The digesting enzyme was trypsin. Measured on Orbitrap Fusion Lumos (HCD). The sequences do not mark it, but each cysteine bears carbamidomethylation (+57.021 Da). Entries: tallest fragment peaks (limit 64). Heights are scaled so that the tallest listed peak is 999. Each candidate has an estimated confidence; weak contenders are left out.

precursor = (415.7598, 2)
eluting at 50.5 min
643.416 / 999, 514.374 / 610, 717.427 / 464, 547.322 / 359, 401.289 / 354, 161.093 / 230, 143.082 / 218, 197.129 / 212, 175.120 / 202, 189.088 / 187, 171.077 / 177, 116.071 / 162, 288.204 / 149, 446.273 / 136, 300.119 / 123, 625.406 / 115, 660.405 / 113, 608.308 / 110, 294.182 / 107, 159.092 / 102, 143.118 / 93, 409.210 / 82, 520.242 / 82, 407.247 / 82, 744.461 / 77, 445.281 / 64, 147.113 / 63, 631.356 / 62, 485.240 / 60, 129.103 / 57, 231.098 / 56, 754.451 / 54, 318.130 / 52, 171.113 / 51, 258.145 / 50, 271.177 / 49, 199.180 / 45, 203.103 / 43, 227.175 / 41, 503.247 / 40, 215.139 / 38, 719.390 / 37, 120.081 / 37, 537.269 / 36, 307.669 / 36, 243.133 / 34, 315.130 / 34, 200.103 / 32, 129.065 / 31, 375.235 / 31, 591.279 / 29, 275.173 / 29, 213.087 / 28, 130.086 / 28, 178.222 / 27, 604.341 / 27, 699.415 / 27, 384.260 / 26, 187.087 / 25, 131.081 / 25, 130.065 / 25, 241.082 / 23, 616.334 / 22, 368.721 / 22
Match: IGITALSR (prob. 95%)
Chemical formula: C36H67N11O11 | Precursor mass error: +3.5 ppm | Matched intensity: 22% | Bond coverage: 6 of 7 | Precursor neutral mass: 829.505 Da | Residues whose order the peaks leave open: L6-S7
Ions assigned: 143.118 = a2+, 171.113 = b2+, 175.120 = y1+, 375.235 = y3+, 407.247 = p-NH3++, 446.273 = y4+, 547.322 = y5+, 660.405 = y6+, 699.415 = y7-H2O+, 717.427 = y7+